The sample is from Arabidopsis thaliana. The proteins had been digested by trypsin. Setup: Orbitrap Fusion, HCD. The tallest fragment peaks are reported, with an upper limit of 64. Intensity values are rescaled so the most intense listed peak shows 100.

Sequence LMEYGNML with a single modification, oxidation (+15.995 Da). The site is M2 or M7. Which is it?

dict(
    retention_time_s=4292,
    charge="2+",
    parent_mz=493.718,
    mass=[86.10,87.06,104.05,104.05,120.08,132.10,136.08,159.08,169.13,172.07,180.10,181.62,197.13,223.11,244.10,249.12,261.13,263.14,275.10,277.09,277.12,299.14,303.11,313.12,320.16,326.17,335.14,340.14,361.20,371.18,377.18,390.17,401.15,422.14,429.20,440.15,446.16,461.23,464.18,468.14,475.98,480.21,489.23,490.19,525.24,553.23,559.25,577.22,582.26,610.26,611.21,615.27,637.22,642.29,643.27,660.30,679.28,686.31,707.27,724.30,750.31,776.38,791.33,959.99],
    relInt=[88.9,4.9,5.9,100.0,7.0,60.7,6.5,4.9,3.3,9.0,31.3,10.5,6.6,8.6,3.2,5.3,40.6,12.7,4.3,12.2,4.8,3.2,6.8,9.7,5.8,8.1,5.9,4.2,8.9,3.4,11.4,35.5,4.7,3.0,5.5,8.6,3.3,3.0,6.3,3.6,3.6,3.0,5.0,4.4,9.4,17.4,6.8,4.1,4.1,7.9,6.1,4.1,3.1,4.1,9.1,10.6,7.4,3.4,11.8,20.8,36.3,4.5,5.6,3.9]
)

The modified residue is M2: LM(ox)EYGNML. The modification must be on M2, not on M7, to fit b2 at 261.13, b3 at 390.17 and b4 at 553.23.

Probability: 99%
Marked peaks:
86.10  imm. L/I
87.06  imm. N
104.05  imm. M
132.10  y1
136.08  imm. Y
172.07  int. GN
197.13  b2-CH4SO
261.13  b2
263.14  y2
277.09  int. M(ox)E
303.11  int. GNM
326.17  b3-CH4SO
335.14  int. YGN
377.18  y3
390.17  b3
422.14  int. M(ox)EY-H2O
440.15  int. M(ox)EY
464.18  int. EYGN
489.23  b4-CH4SO
525.24  a4
553.23  b4
610.26  b5
660.30  b6-CH4SO
707.27  b6-NH3
724.30  b6
791.33  b7-CH4SO